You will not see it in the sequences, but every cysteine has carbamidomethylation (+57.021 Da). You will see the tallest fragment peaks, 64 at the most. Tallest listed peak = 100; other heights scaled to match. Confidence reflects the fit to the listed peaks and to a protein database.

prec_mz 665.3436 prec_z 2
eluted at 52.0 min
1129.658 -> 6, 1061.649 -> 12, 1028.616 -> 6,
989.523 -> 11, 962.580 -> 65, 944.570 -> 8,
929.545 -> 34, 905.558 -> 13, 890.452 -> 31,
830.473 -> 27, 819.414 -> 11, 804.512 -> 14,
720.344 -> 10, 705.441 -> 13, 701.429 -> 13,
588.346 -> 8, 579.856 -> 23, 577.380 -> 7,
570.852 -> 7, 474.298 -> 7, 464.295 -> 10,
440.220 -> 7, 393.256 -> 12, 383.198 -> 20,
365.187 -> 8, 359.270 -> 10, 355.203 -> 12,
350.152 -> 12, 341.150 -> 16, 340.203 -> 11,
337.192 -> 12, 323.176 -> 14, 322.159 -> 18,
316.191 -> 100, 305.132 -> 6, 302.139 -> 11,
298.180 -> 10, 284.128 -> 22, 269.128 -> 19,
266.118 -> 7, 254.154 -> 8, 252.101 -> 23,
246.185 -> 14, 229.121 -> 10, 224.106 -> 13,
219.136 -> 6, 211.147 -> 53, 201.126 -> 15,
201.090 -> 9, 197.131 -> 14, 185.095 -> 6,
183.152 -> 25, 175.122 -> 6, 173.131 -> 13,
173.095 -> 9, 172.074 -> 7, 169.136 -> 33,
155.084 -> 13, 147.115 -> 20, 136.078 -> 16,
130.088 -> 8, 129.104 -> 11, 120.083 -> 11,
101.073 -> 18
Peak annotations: 101.073 imm Q; 175.122 y1; 185.095 a2; 341.150 b3; 440.220 b4; 720.344 y6; 819.414 y7; 890.452 y8; 989.523 y9
Proposed sequence: DPQVAVDELMGR, probability 90%
Mass error: +24.9 ppm | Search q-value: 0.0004 | From protein: Glycerol-3-phosphate dehydrogenase [NAD(P)+] (gpsA, A0A291C1L3) | Location: 318-329 | Protein's organism: Brochothrix thermosphacta
Further peaks fit a co-eluting peptide: EATVVELNDLVK, charge 2, m/z 665.38; its peaks: 147.115 y1; 201.090 b2; 246.185 y2; 302.139 b3; 359.270 y3; 474.298 y4; 588.346 y5; 701.429 y6; 830.473 y7; 929.545 y8; 1028.616 y9; 1129.658 y10

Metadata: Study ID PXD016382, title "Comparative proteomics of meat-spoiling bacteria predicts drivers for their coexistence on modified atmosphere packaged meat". Recorded for this sample: material: bacterial cells; medium: meat simulation medium; time: exponential growth phase. Protease for the digest: trypsin. Instrument = Q Exactive HF-X; fragmentation = HCD.